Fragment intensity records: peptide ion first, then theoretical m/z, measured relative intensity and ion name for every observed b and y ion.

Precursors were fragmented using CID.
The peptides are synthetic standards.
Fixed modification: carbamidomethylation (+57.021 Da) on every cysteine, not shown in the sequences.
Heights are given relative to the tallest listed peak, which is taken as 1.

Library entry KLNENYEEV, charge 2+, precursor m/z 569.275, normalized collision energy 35
510.7353/1.000 = b8²⁺
1020.4633/0.741 = b8
891.4207/0.594 = b7
762.3781/0.178 = b6
247.1288/0.129 = y2
446.2140/0.109 = b7²⁺
539.2347/0.080 = y4
485.2718/0.070 = b4
599.3148/0.067 = b5
376.1714/0.064 = y3
653.2777/0.054 = y5
356.2292/0.032 = b3
896.3632/0.028 = y7
242.1863/0.022 = b2
782.3203/0.021 = y6
381.6927/0.018 = b6²⁺
300.1610/0.003 = b5²⁺
243.1396/0.003 = b4²⁺

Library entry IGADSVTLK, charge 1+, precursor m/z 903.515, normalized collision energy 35
547.3450/1.000 = y5
361.2445/0.502 = y3
757.4091/0.407 = b8
644.3250/0.302 = b7
357.1768/0.250 = b4
662.3719/0.147 = y6
460.3130/0.143 = y4
733.4091/0.131 = y7
790.4305/0.123 = y8
543.2773/0.103 = b6
444.2089/0.056 = b5
260.1969/0.013 = y2

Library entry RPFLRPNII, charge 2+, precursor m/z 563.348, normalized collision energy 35
969.5880/1.000 = y8
497.8009/0.797 = b8²⁺
441.2589/0.226 = b7²⁺
456.2816/0.188 = y4
485.2976/0.185 = y8²⁺
514.3137/0.169 = b4
670.4147/0.165 = b5
725.4669/0.127 = y6
872.5353/0.108 = y7
335.7110/0.104 = b5²⁺
384.2374/0.094 = b6²⁺
254.1611/0.056 = b2
612.3828/0.054 = y5
401.2296/0.053 = b3
363.2371/0.039 = y6²⁺
245.1860/0.037 = y2
436.7713/0.023 = y7²⁺
767.4675/0.019 = b6
994.5945/0.014 = b8
881.5104/0.012 = b7
359.2289/0.012 = y3

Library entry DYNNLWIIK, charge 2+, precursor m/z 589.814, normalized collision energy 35
900.5302/1.000 = y7
559.3602/0.853 = y4
620.2675/0.456 = b5
1032.5149/0.450 = b8
373.2809/0.438 = y3
786.4872/0.299 = y6
919.4308/0.292 = b7
806.3468/0.252 = b6
260.1969/0.250 = y2
672.4443/0.247 = y5
279.0975/0.222 = b2
532.3004/0.113 = y8²⁺
507.1834/0.112 = b4
450.7687/0.056 = y7²⁺
393.1405/0.054 = b3
280.1837/0.012 = y4²⁺
1063.5935/0.002 = y8
336.7258/0.001 = y5²⁺

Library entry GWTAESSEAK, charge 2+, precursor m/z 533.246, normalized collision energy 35
822.3840/1.000 = y8
721.3363/0.482 = y7
244.1080/0.404 = b2
650.2991/0.283 = y6
345.1557/0.240 = b3
521.2566/0.203 = y5
434.2245/0.133 = y4
919.3792/0.116 = b9
632.2675/0.101 = b6
416.1928/0.098 = b4
848.3421/0.067 = b8
545.2354/0.064 = b5
347.1925/0.048 = y3
218.1499/0.044 = y2
719.2995/0.044 = b7
411.6956/0.043 = y8²⁺
504.7353/0.022 = y9²⁺
261.1319/0.003 = y5²⁺
361.1718/0.002 = y7²⁺
1008.4633/0.001 = y9